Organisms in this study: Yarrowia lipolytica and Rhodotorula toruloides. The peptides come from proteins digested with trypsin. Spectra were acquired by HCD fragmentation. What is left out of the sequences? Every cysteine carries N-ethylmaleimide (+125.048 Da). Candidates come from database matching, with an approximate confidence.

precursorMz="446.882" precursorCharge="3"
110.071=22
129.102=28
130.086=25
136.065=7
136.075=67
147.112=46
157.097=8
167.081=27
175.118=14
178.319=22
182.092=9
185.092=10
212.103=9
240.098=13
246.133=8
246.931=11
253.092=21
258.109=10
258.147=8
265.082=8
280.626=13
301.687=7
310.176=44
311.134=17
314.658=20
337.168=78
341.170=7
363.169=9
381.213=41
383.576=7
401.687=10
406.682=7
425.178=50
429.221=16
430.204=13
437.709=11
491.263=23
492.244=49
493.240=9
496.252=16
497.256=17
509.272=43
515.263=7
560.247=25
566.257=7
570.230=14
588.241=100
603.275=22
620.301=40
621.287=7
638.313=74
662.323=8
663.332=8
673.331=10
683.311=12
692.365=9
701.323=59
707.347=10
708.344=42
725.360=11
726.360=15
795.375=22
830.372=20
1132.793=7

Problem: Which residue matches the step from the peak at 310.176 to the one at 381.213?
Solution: The spacing comes out at 71.037. That corresponds to alanine (A), residue mass 71.037.

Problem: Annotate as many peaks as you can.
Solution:
- 147.112: y1 +K
- 310.176: y2 +Y
- 381.213: y3 +A
- 509.272: y4 +Q
- 638.313: y5 +E
- 425.178: b4
- 588.241: b5 +Y
- 701.323: b6 +L
- 830.372: b7 +E
- 129.102: y1-H2O
- 130.086: y1-NH3
- 491.263: y4-H2O
- 492.244: y4-NH3
- 620.301: y5-H2O
- 621.287: y5-NH3
- 570.230: b5-H2O
- 683.311: b6-H2O
- 406.682: b7-H2O++
- 560.247: a5
- 673.331: a6
- 240.098: EQ-H2O internal
- 253.092: HD internal
- 258.109: EQ internal
- 363.169: QAY internal
- 110.071: Imm-H
- 136.075: Imm-Y

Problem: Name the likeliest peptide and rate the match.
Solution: TAHDYLEQAYK (99%)

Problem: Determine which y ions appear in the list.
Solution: y1, y2, y3, y4 and y5.

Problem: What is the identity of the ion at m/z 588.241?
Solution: What appears at m/z 588.241 is b5, namely the first 5 residues (TAHDY), charge 1+.